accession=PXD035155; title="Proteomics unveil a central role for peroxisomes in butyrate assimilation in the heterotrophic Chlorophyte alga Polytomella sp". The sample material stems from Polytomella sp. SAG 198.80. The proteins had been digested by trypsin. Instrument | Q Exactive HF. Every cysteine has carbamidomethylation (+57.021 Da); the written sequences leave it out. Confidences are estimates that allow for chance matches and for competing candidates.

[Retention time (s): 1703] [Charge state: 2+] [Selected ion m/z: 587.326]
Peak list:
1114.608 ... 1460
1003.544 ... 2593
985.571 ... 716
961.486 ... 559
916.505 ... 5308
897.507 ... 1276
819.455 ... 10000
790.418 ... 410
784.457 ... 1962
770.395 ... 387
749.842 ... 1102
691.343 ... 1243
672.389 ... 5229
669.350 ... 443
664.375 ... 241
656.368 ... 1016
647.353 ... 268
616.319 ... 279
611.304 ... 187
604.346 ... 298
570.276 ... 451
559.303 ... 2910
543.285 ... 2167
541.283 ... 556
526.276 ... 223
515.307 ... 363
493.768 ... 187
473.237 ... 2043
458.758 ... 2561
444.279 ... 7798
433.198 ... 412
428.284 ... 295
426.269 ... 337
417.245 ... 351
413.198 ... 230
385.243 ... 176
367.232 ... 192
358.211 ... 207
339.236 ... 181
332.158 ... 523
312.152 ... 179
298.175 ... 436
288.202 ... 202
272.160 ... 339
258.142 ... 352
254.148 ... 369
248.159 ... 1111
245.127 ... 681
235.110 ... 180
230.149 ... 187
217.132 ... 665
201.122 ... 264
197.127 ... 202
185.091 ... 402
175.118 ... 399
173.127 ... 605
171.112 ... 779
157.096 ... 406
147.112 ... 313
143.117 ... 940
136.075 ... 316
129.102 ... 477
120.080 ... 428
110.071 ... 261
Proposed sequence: AVSPFIDPVTK, near certain, 99%
Modified residues: none
Calculated monoisotopic mass: 1172.6441 Da
Explained intensity: 71%
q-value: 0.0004
Precursor neutral mass: 1172.637 Da
Assignments:
120.080	imm(F)
129.102	y1-H2O
143.117	a2
147.112	y1
157.096	SP-CO internal
171.112	b2
173.127	VT-CO internal
185.091	SP internal
197.127	PV internal
201.122	VT internal
217.132	PF-CO internal
230.149	a3
245.127	PF internal
248.159	y2
258.142	b3
298.175	PVT internal
312.152	DPV internal
332.158	SPF internal
358.211	PFI internal
413.198	DPVT internal
426.269	y4-H2O
444.279	y4
458.758	y8²⁺
473.237	PFID internal
559.303	y5
672.389	y6
819.455	y7
916.505	y8
1003.544	y9